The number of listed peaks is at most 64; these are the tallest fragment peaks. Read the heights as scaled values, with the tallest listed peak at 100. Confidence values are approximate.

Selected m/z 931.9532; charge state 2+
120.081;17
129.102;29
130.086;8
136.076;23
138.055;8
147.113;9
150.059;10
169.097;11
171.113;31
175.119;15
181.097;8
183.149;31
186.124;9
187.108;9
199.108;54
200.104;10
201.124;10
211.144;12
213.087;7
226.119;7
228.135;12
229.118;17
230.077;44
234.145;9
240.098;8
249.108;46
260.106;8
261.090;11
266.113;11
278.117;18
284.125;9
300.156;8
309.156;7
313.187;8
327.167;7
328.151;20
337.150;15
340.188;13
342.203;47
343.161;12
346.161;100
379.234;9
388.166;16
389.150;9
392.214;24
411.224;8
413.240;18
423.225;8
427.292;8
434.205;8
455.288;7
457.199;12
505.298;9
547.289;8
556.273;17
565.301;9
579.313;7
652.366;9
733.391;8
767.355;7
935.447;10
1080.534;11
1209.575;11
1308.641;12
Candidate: EGPAPIPAPLEATGSEPTE
Chance of being right: 90%
Mods: none
Chemical formula: C81H127N19O31
Theoretical neutral mass: 1861.8945 Da
Matched intensity: 29%
Backbone bonds with an ion: 5 of 18
Protein match: Na(+)/H(+) exchange regulatory cofactor NHE-RF3 (Pdzk1, Q9JIL4)
Residues: 351-369
Taxon: Mus musculus
Cleavage: one end was not made by the enzyme
Order not shown by the fragments: E1-P3, A4-I6, P7-A8, P9-E16, T18-E19
Peak labels:
249.108	y2
346.161	y3
284.125	b3
565.301	b6
733.391	b8
328.151	y3-18
457.199	y4-18
266.113	b3-18
337.150	b4-18
434.205	b5-18
547.289	b6-18
226.119	GPA internal
340.188	PLE internal
379.234	PAPI internal
411.224	APLE internal
579.313	PAPLEA internal

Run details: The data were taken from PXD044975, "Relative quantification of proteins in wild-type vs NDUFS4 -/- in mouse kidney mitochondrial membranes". The specimen is from Mus musculus. Sample details: material: kidney mitochondrial membranes; genotype: wild type; health: healthy; time: age 4-5 weeks. The proteins underwent trypsin digestion. Recorded with HCD fragmentation (instrument: Q Exactive HF).